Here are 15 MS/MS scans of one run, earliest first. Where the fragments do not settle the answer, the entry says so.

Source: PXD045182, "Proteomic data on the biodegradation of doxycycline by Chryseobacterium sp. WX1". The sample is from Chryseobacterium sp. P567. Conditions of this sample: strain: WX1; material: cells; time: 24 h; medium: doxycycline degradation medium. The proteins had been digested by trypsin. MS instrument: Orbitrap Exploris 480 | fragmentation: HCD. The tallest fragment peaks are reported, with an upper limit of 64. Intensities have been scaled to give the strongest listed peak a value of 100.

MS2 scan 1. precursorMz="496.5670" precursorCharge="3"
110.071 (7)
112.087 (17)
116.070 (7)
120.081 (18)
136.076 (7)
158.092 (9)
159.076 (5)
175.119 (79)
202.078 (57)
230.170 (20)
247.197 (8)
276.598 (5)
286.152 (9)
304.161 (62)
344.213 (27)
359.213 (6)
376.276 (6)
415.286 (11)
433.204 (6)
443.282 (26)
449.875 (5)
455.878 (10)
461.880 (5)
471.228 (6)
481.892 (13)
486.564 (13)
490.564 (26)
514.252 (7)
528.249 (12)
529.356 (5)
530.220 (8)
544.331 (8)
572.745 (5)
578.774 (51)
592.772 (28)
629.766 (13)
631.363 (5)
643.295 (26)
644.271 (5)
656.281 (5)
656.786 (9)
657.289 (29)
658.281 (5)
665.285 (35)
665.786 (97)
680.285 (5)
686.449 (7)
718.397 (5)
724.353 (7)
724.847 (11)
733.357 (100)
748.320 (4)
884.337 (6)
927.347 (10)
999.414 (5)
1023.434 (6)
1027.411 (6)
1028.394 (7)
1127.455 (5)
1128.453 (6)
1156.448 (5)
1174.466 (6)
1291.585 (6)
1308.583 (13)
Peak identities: 112.09 imm. R-17; 158.09 y1-17; 175.12 y1; 230.17 whole tag; 286.15 y2-18; 304.16 y2; 344.21 b1; 415.29 a2; 443.28 b2; 490.56 parent-18(3+); 544.33 b3; 572.75 y10(2+); 631.36 b4; 718.40 b5; 927.35 y8-17; 1027.41 y9-18; 1028.39 y9-17; 1127.46 y10-17; 1128.45 y10-17 iso1
Shortlist: {"(tmt)-NVTSSSNNEER plus a sodium ion in place of a proton (+21.982 Da), site not determined": 0.90}
From protein: Small ribosomal subunit protein bS1 (EU348_08640, A0A411DLT2) | Protein positions: 566-576

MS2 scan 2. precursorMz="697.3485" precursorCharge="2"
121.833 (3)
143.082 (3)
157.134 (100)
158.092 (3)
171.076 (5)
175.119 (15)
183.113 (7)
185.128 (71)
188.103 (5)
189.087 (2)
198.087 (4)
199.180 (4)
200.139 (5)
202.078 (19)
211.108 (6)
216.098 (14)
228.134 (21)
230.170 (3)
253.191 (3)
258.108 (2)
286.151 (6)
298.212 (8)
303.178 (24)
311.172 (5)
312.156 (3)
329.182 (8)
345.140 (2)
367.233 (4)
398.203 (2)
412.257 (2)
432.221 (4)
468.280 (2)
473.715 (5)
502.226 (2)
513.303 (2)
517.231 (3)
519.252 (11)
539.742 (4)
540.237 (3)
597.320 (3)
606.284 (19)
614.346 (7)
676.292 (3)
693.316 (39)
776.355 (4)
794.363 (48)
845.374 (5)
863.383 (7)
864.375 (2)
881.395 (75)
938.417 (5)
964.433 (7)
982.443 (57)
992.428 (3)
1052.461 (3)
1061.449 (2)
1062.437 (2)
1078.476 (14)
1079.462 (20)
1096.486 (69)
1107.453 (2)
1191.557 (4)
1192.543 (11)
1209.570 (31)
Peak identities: 157.13 a2; 158.09 y1-17; 171.08 internal TS-18; 175.12 y1; 185.13 b2; 188.10 internal NT-28; 189.09 internal TS; 198.09 internal NT-18; 200.14 internal LN-28; 216.10 internal NT; 228.13 internal LN; 258.11 internal EQ; 286.15 y2-17; 298.21 b3; 303.18 y2; 311.17 internal LNT-18; 329.18 internal LNT; 345.14 internal SEQ; 412.26 b4; 432.22 y3; 502.23 y4-17; 513.30 b5; 519.25 y4; 539.74 y10-18(2+); 540.24 y10-17(2+); 606.28 y5; 676.29 y6-17; 693.32 y6; 776.36 y7-18; 794.36 y7; 863.38 y8-18; 864.38 y8-17; 881.40 y8; 964.43 y9-18; 982.44 y9; 1078.48 y10-18; 1079.46 y10-17; 1096.49 y10; 1191.56 y11-18; 1192.54 y11-17; 1209.57 y11
Shortlist: {"AILNTSTSSSEQR": 0.99}
PTMs: none | Chemical formula: C55H96N18O24 | Precursor error: -1.5 ppm | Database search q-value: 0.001 | From protein: T9SS C-terminal target domain-containing protein (EU348_22255, A0A411DTV6) | Protein positions: 72-84

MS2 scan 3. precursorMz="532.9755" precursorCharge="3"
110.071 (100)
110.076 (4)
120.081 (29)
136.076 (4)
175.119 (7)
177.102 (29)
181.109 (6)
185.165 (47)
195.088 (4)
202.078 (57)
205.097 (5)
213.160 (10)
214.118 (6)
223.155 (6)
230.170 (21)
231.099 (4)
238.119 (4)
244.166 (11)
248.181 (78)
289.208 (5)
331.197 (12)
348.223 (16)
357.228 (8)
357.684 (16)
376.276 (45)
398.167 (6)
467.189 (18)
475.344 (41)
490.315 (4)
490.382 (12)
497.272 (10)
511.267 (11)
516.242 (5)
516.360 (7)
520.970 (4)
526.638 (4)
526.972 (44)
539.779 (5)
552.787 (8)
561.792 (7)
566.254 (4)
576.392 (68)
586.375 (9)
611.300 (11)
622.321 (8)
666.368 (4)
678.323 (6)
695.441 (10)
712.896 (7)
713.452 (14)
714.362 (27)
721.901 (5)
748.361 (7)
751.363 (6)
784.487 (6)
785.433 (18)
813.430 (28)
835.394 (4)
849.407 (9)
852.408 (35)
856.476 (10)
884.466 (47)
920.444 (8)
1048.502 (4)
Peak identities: 110.07 imm. H; 230.17 whole tag; 348.22 y4-18(2+); 357.23 y4(2+); 376.28 y1; 475.34 y2; 511.27 b8(2+); 526.97 parent-18(3+); 552.79 b9-18(2+); 561.79 b9(2+); 576.39 y3; 695.44 y4-18; 713.45 y4; 714.36 b5; 784.49 y5; 785.43 a6; 813.43 b6; 856.48 a7; 884.47 b7
Shortlist: {"(tmt)-ET(-h2o)ANSVAHTVK(tmt)": 0.45, "(tmt)-ETANS(-h2o)VAHTVK(tmt)": 0.25, "(tmt)-E(-h2o)TANSVAHTVK(tmt)": 0.15}
From protein: YtxH domain-containing protein (EU348_22025, A0A411DTI9) | Protein positions: 76-86

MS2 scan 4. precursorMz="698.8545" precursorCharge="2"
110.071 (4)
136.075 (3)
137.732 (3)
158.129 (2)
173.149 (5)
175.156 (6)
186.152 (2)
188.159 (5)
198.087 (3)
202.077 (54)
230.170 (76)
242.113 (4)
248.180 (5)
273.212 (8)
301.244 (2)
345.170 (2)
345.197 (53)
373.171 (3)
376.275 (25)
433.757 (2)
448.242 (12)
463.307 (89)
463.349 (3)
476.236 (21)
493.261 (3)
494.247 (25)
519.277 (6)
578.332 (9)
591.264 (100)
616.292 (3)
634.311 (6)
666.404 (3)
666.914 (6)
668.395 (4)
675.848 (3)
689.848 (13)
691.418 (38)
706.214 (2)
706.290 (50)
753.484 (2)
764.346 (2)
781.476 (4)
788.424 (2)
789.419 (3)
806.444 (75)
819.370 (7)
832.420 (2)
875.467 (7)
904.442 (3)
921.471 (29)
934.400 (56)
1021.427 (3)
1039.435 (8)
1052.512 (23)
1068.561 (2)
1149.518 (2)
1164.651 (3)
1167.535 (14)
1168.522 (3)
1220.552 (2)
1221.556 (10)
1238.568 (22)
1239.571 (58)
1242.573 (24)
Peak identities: 230.17 whole tag; 345.20 b1; 376.28 y1; 448.24 a2; 463.31 y2; 476.24 b2; 578.33 y3; 591.26 b3; 689.85 parent-18(2+); 691.42 y4; 706.29 b4; 789.42 y5-17; 806.44 y5; 819.37 b5; 904.44 y6-17; 921.47 y6; 934.40 b6; 1021.43 b7; 1052.51 y7
Shortlist: {"(tmt)-DMN(deam)DLDSK(tmt)": 0.99}
PTMs: a TMT 6/10/11-plex tag on the N-terminus, deamidation on N3 and a TMT 6/10/11-plex tag on K8 | Chemical formula: C52[13C]8H99N11[15N]2O22S | Precursor error: -0.9 ppm | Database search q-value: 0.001 | From protein: DUF4294 domain-containing protein (EU348_21200, A0A411DTA9) | Protein positions: 115-122

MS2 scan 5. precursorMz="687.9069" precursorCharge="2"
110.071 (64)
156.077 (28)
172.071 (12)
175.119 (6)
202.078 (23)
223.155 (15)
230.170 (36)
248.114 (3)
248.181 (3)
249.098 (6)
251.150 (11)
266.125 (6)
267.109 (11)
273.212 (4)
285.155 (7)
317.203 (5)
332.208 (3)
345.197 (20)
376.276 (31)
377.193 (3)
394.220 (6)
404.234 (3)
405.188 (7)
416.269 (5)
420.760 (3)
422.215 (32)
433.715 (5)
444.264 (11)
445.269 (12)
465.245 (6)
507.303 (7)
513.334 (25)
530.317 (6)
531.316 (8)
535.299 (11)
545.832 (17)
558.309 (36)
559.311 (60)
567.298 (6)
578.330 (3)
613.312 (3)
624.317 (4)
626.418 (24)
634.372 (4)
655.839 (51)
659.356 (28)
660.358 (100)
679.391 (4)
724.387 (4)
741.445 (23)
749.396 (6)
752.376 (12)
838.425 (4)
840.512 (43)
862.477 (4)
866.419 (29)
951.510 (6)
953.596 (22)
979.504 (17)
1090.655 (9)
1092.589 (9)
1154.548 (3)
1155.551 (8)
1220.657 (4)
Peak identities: 110.07 imm. H; 172.07 b2; 230.17 whole tag; 285.16 b3; 376.28 y1; 394.22 a4; 405.19 b4-17; 420.76 y5(2+); 422.22 b4; 465.25 internal HIVD; 507.30 a5; 513.33 y2; 535.30 b5; 545.83 y7(2+); 626.42 y3; 634.37 b6; 679.39 parent-17(2+); 741.45 y4; 749.40 b7; 840.51 y5; 862.48 b8; 953.60 y6; 1090.66 y7
Shortlist: {"NGIHIVDLHK(tmt)": 0.99}
PTMs: a TMT 6/10/11-plex tag on K10 | Chemical formula: C59[13C]4H104N17[15N]O16 | Precursor error: +0.7 ppm | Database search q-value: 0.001

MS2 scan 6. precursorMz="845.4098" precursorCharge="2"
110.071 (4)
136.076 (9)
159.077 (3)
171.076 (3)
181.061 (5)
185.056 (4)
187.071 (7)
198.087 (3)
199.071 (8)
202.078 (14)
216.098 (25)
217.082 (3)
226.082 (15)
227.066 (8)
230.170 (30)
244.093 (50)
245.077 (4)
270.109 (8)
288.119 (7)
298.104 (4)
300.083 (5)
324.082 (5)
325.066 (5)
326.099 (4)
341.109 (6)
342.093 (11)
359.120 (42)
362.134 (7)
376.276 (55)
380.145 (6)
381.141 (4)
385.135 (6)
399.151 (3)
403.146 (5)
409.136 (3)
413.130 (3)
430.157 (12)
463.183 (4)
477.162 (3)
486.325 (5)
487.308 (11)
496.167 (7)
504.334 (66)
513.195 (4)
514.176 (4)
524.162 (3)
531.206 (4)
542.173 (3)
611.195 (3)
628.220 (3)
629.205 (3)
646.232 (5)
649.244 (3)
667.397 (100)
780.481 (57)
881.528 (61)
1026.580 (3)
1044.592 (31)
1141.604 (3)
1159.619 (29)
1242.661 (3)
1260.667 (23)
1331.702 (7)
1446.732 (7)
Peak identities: 136.08 imm. Y; 159.08 internal DA-28; 187.07 internal DA; 199.07 internal TD-18; 216.10 a2; 217.08 internal TD; 226.08 b2-18; 227.07 b2-17; 230.17 whole tag; 244.09 b2; 245.08 internal ED; 270.11 internal DAT-18; 288.12 internal DAT; 341.11 b3-18; 342.09 b3-17; 359.12 b3; 362.13 internal TDY-18; 376.28 y1; 380.15 internal TDY; 403.15 internal DATD; 413.13 b4-17; 430.16 b4; 486.33 y2-18; 487.31 y2-17; 504.33 y2; 513.20 b5-18; 514.18 b5-17; 531.21 b5; 628.22 b6-18; 629.21 b6-17; 646.23 b6; 667.40 y3; 780.48 y4; 881.53 y5; 1026.58 y6-18; 1044.59 y6; 1141.60 y7-18; 1159.62 y7; 1242.66 y8-18; 1260.67 y8; 1331.70 y9; 1446.73 y10
Shortlist: {"NEDATDYTLYQK(tmt)": 0.99}
PTMs: a TMT 6/10/11-plex tag on K12 | Chemical formula: C71[13C]4H113N16[15N]O27 | Precursor error: -2.7 ppm | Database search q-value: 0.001

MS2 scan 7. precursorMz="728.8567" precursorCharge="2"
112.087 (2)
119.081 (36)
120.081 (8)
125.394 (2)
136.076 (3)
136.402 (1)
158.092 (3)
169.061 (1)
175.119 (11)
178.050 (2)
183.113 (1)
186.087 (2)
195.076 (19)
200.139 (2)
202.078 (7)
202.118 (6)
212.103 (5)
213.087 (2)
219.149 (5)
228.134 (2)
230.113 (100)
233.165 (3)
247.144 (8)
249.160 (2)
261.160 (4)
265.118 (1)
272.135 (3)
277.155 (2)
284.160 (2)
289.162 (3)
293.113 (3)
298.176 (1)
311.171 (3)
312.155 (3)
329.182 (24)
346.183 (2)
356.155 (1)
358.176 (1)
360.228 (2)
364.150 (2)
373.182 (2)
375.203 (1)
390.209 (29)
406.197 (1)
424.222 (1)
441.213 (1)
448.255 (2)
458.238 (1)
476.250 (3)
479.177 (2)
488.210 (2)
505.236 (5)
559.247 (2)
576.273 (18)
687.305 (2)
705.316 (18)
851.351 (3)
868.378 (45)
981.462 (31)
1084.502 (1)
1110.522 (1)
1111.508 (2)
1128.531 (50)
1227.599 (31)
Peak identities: 112.09 imm. R-17; 120.08 imm. F; 136.08 imm. Y; 158.09 y1-17; 175.12 y1; 200.14 internal QV-28; 202.12 a2; 212.10 b2-18; 213.09 b2-17; 219.15 internal VF-28; 228.13 internal QV; 230.11 b2; 233.17 internal FL-28; 247.14 internal VF; 249.16 internal LY-28; 261.16 internal FL; 265.12 internal YE-28; 272.14 y2-17; 277.16 internal LY; 289.16 y2; 293.11 internal YE; 311.17 b3-18; 312.16 b3-17; 329.18 b3; 360.23 internal VFL; 364.15 internal YEA; 373.18 y3-17; 375.20 internal QVF; 390.21 y3; 406.20 internal LYE; 424.22 internal FLY; 448.26 a4; 458.24 b4-18; 476.25 b4; 479.18 internal YEAD; 488.21 y4-17; 505.24 y4; 559.25 y5-17; 576.27 y5; 687.31 y6-18; 705.32 y6; 851.35 y7-17; 868.38 y7; 981.46 y8; 1110.52 y9-18; 1111.51 y9-17; 1128.53 y9; 1227.60 y10
Shortlist: {"TQVFLYEADTNR": 0.99}
PTMs: none | Chemical formula: C64H97N17O22 | Precursor error: -0.4 ppm | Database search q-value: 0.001

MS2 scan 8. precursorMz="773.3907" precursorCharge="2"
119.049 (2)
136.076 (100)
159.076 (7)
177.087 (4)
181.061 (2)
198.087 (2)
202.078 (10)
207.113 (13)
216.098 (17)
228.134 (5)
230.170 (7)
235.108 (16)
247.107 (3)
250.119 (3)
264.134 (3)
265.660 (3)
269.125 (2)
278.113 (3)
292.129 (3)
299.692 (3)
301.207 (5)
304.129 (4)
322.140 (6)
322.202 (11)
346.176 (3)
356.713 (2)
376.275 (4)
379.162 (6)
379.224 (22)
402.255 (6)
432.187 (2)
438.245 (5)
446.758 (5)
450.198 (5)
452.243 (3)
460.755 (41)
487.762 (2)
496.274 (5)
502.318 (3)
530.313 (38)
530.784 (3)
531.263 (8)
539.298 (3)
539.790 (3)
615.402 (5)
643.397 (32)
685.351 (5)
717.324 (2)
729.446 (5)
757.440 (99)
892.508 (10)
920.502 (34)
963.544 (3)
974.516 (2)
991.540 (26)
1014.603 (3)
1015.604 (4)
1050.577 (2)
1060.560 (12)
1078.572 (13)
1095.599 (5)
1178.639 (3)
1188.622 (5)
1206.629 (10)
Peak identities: 136.08 imm. Y; 159.08 y2-18; 177.09 y2; 198.09 internal SQ-18; 207.11 internal YA-28; 216.10 internal SQ; 228.13 internal LN; 230.17 whole tag; 235.11 internal YA; 250.12 internal NY-28; 264.13 internal QY-28; 278.11 internal NY; 292.13 internal QY; 301.21 b1; 322.14 y3-18; 379.16 internal SQY; 402.26 b2; 450.20 y4-18; 502.32 a3; 530.31 b3; 615.40 a4; 643.40 b4; 729.45 a5; 757.44 b5; 892.51 a6; 920.50 b6; 963.54 a7; 974.52 b7-17; 991.54 b7; 1050.58 a8; 1060.56 b8-18; 1078.57 b8; 1178.64 a9; 1188.62 b9-18; 1206.63 b9
Shortlist: {"(tmt)-ATQLNYASQYAS": 0.99}
PTMs: a TMT 6/10/11-plex tag on the N-terminus | Chemical formula: C65[13C]4H105N16[15N]O23 | Precursor error: -0.3 ppm | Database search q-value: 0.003

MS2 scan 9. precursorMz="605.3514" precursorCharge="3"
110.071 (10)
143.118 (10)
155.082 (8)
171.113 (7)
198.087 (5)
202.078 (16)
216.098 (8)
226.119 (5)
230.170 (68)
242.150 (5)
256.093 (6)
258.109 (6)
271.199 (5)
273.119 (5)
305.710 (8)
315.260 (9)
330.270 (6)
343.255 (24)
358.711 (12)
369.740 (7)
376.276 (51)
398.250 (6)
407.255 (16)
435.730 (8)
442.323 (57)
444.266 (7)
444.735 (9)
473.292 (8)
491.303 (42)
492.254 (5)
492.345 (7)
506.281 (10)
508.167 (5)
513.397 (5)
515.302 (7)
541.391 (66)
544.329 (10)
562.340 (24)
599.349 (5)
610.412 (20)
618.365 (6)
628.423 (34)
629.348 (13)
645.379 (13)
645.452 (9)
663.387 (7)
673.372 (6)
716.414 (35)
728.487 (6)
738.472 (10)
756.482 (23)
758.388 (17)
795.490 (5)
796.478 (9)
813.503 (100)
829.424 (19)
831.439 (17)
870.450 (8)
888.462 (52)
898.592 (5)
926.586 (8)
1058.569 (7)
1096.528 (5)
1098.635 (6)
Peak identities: 143.12 internal GL-28; 155.08 internal AT(-h2o); 171.11 internal GL; 198.09 internal SQ-18; 216.10 internal SQ; 226.12 internal AT(-h2o)A; 230.17 whole tag; 273.12 internal SQG; 315.26 a1; 343.26 b1; 358.71 y5(2+); 376.28 y1; 435.73 y7-18(2+); 442.32 b2; 444.74 y7(2+); 473.29 y2-18; 491.30 y2; 513.40 a3; 541.39 b3; 544.33 y3-18; 562.34 y3; 599.35 parent-18(3+); 610.41 b4-18; 628.42 b4; 645.38 y4; 716.41 y5; 728.49 a5; 738.47 b5-18; 756.48 b5; 795.49 b6-18; 796.48 b6-17; 813.50 b6; 831.44 y6; 870.45 y7-18; 888.46 y7; 898.59 a7; 926.59 b7; 1058.57 y9; 1098.64 b9
Shortlist: {"(tmt)-IVVSQGLGDAT(-h2o)ADK(tmt)": 0.85, "anything else": 0.15}
PTMs: a TMT 6/10/11-plex tag on the N-terminus, dehydration on T11 and a TMT 6/10/11-plex tag on K14 | Chemical formula: C74[13C]8H138N18[15N]2O25 | Precursor error: -1.5 ppm | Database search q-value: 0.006 | From protein: Large ribosomal subunit protein uL5 (rplE, A0A1Z3W7G2) | Protein positions: 37-50

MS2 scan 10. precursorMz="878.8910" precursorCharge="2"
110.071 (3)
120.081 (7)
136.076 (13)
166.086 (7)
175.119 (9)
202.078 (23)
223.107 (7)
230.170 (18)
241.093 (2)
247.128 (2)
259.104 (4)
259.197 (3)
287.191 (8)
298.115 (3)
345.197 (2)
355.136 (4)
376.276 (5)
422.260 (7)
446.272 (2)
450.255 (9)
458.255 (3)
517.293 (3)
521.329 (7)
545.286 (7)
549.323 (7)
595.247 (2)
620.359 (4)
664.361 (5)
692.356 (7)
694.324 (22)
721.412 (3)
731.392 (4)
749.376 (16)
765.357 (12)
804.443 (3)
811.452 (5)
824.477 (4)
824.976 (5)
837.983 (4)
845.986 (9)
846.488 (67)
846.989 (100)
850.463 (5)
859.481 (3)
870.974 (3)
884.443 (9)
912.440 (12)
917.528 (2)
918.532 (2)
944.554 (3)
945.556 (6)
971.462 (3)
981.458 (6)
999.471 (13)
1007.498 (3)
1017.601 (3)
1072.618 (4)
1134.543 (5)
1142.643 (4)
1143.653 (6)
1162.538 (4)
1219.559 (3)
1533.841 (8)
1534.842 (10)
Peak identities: 120.08 imm. F; 136.08 imm. Y; 166.09 y1; 223.11 y2; 230.17 whole tag; 259.10 internal GGGS; 259.20 a1; 287.19 b1; 458.26 b4; 517.29 a5; 545.29 b5; 595.25 y8; 664.36 a6; 692.36 b6; 749.38 b7; 884.44 a8; 912.44 b8; 981.46 b9-18; 999.47 b9; 1134.54 a10; 1162.54 b10; 1219.56 b11
Shortlist: {"(tmt)-GGGGSFGYSYGGGSGGGF": 0.99}
PTMs: a TMT 6/10/11-plex tag on the N-terminus | Chemical formula: C75[13C]4H106N19[15N]O26 | Precursor error: -1.0 ppm | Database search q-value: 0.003 | From protein: Keratin, type I cytoskeletal 9 (KRT9, P35527) | Protein positions: 64-81

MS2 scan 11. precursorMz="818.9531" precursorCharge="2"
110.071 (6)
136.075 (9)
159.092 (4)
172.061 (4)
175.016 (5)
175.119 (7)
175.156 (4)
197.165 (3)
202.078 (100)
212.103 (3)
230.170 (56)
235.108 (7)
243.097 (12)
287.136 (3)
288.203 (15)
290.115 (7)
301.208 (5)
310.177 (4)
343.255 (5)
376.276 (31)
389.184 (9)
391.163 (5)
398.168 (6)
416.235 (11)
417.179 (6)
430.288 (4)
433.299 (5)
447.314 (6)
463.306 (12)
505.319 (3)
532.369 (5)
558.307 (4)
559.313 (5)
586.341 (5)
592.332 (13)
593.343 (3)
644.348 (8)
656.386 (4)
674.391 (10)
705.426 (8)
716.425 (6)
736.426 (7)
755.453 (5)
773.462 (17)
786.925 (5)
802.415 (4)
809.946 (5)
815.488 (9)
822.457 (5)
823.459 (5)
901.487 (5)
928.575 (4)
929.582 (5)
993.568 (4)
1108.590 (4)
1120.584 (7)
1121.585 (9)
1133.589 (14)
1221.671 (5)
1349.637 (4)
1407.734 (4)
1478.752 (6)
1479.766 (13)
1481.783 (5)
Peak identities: 230.17 whole tag; 301.21 b1; 376.28 y1; 416.24 b2; 644.35 b4; 736.43 y4; 802.42 b6; 809.95 parent-18(2+); 901.49 b7; 993.57 y7; 1108.59 y8; 1221.67 y9
Shortlist: {"(tmt)-ADIDSAVSC(cam)LK(tmt)": 0.99}
PTMs: a TMT 6/10/11-plex tag on the N-terminus, carbamidomethylation on C9 and a TMT 6/10/11-plex tag on K11 | Chemical formula: C64[13C]8H123N15[15N]2O23S | Precursor error: +0.5 ppm | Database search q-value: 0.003

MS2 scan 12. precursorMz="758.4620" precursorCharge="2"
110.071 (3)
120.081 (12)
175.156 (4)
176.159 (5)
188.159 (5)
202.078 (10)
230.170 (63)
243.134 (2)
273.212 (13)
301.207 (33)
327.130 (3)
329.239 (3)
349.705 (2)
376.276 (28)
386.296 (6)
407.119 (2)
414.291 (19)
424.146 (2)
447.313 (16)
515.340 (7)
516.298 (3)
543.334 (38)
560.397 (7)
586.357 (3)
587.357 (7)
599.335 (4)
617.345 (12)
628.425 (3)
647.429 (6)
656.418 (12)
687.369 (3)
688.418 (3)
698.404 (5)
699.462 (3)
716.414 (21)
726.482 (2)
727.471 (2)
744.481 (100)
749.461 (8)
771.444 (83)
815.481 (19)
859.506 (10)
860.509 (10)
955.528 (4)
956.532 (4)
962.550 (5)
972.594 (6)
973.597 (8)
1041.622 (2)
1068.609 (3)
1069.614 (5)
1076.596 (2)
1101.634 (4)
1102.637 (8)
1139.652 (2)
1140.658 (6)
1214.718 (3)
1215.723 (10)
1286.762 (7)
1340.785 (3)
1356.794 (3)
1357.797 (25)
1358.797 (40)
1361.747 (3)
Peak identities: 230.17 whole tag; 243.13 internal LE; 273.21 a1; 301.21 b1; 376.28 y1; 386.30 a2; 414.29 b2; 447.31 y2; 515.34 a3; 543.33 b3; 560.40 y3; 628.43 a4; 647.43 y4; 656.42 b4; 744.48 y5; 771.44 b5; 859.51 y6; 860.51 y6 iso1; 955.53 b7; 956.53 b7 iso1; 972.59 y7; 973.60 y7 iso1; 1068.61 b8; 1069.61 b8 iso1; 1101.63 y8; 1102.64 y8 iso1; 1139.65 b9; 1140.66 b9 iso1; 1214.72 y9; 1215.72 y9 iso1
Shortlist: {"(tmt)-ALELDPSLAK(tmt) as its M+1 isotope": 0.99}
PTMs: a TMT 6/10/11-plex tag on the N-terminus and a TMT 6/10/11-plex tag on K10 | Chemical formula: C63[13C]8H121N13[15N]2O20 | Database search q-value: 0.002 | From protein: Tetratricopeptide repeat protein (EU348_19385, A0A411DS72) | Protein positions: 426-435

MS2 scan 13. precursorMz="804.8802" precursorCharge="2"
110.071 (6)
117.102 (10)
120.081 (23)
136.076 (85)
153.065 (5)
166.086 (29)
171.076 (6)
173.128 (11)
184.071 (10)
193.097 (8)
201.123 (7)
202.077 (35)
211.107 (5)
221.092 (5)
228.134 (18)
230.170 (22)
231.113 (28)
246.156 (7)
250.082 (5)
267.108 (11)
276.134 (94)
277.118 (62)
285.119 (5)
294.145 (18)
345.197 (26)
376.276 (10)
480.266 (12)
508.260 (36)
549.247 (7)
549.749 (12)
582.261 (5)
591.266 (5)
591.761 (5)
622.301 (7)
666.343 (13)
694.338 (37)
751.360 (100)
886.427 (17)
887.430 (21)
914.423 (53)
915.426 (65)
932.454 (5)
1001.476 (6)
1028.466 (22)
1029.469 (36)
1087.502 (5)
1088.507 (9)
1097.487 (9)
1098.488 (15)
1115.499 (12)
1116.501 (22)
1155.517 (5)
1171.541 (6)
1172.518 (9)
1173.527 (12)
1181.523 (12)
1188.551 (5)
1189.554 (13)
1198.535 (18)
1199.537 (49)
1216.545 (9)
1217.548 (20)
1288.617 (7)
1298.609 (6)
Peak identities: 120.08 imm. F; 136.08 imm. Y; 166.09 y1; 173.13 internal TV-28; 193.10 internal GY-28; 201.12 internal TV; 221.09 internal GY; 228.13 internal VQ; 230.17 whole tag; 276.13 y2-18; 277.12 y2-17; 294.15 y2; 345.20 b1; 480.27 a2; 508.26 b2; 666.34 a3; 694.34 b3; 751.36 b4; 886.43 a5; 914.42 b5; 915.43 y8; 1028.47 b6; 1087.50 a7; 1097.49 b7-18; 1115.50 b7; 1188.55 a8; 1198.54 b8-18; 1216.55 b8
Shortlist: {"(tmt)-DYWGYNSTVQF": 0.99}
PTMs: a TMT 6/10/11-plex tag on the N-terminus | Chemical formula: C73[13C]4H102N15[15N]O22 | Precursor error: -0.0 ppm | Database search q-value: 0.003

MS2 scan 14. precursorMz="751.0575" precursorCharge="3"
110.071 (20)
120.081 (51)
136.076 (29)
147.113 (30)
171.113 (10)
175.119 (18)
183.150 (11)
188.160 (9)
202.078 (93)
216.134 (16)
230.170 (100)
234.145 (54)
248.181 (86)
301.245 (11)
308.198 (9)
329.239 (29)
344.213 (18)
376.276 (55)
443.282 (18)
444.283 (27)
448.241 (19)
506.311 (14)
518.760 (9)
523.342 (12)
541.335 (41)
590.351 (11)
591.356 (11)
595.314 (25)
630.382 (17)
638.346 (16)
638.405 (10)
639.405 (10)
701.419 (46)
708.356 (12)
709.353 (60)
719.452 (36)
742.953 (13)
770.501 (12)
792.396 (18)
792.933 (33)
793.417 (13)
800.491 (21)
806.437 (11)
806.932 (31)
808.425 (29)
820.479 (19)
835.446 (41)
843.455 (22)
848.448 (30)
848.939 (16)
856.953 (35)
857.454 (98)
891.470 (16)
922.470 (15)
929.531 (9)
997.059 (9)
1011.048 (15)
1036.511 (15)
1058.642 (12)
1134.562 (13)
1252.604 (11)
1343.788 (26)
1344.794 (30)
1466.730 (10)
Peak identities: 120.08 imm. F; 175.12 y1; 230.17 whole tag; 301.25 a1; 329.24 b1; 506.31 y4; 630.38 b4; 701.42 b5; 792.40 y7; 800.49 b6; 891.47 y8; 929.53 b7; 1134.56 y11
Shortlist: {"(tmt)-VPGFAVETSGGEVGNN(deam)LFAR": 0.80, "(tmt)-VPGFAVETSGGEVGN(deam)NLFAR": 0.20}

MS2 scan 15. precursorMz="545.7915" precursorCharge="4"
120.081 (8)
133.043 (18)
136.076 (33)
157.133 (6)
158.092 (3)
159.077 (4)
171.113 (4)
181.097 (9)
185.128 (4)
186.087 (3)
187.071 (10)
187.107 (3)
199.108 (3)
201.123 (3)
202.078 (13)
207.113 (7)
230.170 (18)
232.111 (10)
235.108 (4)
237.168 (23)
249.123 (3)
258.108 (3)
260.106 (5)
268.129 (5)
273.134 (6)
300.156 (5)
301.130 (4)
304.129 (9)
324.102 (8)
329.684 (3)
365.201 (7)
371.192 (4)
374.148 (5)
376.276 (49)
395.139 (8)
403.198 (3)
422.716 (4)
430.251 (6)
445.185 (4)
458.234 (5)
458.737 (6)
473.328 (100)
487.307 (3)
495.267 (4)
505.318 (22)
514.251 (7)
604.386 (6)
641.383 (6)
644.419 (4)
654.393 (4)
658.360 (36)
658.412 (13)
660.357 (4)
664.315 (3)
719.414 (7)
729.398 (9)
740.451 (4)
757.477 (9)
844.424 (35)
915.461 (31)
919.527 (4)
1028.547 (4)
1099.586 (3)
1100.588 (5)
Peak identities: 133.04 imm. C(cam); 136.08 imm. Y; 157.13 internal IA-28; 158.09 internal NA-28; 159.08 internal AD-28; 185.13 internal IA; 186.09 internal NA; 187.07 internal AD; 207.11 internal AY-28; 230.17 whole tag; 232.11 internal C(cam)V-28; 235.11 internal AY; 237.17 y2(2+); 258.11 internal ADA; 260.11 internal C(cam)V; 300.16 internal DIA; 324.10 internal YC(cam); 371.19 internal IADA; 374.15 internal C(cam)VN; 376.28 y1; 395.14 internal AYC(cam); 430.25 b2; 445.19 internal C(cam)VNA; 473.33 y2; 641.38 y4-17; 658.36 b4; 658.41 y4; 729.40 b5; 740.45 y5-17; 757.48 y5; 844.42 b6; 915.46 b7; 1028.55 b8; 1099.59 b9; 1100.59 b9 iso1
Shortlist: {"(tmt)-AEDIADAIAYC(cam)VNAPK(tmt) as its M+1 isotope": 0.99}
PTMs: a TMT 6/10/11-plex tag on the N-terminus, carbamidomethylation on C11 and a TMT 6/10/11-plex tag on K16 | Chemical formula: C90[13C]8H157N21[15N]2O30S | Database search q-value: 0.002